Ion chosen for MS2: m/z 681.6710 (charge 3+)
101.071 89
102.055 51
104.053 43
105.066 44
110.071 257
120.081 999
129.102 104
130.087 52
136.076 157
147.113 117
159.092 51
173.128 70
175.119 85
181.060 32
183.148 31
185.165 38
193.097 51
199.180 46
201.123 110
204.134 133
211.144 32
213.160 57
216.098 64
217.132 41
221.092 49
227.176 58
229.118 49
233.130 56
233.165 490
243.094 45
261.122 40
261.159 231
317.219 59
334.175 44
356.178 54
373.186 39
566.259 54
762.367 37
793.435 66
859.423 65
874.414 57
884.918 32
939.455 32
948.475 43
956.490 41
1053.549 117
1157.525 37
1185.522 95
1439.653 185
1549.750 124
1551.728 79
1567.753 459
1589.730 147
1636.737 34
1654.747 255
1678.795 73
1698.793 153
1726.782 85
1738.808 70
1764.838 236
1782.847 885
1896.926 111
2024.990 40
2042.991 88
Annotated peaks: 147.113 y_1 | 204.134 y_2 | 317.219 y_3 | 1567.753 y_14 | 1782.847 y_16 | 948.475 y_17^2 | 261.159 b_2 | 1185.522 b_10 | 1589.730 b_14 | 1726.782 b_15 | 129.102 y_1-H2O | 130.087 y_1-NH3 | 1549.750 y_14-H2O | 1678.795 y_15-NH3 | 1764.838 y_16-H2O | 233.165 a_2 | 1157.525 a_10 | 1698.793 a_15 | 2042.991 parent | 173.128 LS-CO internal | 201.123 LS internal | 216.098 SQ internal | 373.186 QPF internal | 101.071 imm Q | 110.071 imm H | 120.081 imm F
Best hit: FLSQPFQVAEVFTGHLGK and a calcium ion in place of two protons (+37.947 Da), position not fixed by the fragments (confidence 40%)
Measured neutral mass: 2041.991 Da

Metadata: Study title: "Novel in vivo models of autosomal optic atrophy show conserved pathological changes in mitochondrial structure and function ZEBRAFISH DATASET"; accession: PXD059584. Origin (species): Danio rerio. Sample conditions: material: larval heads. Digestion: trypsin. The instrument in this experiment was Q Exactive. Note that fragments of known charge are reported as if singly charged.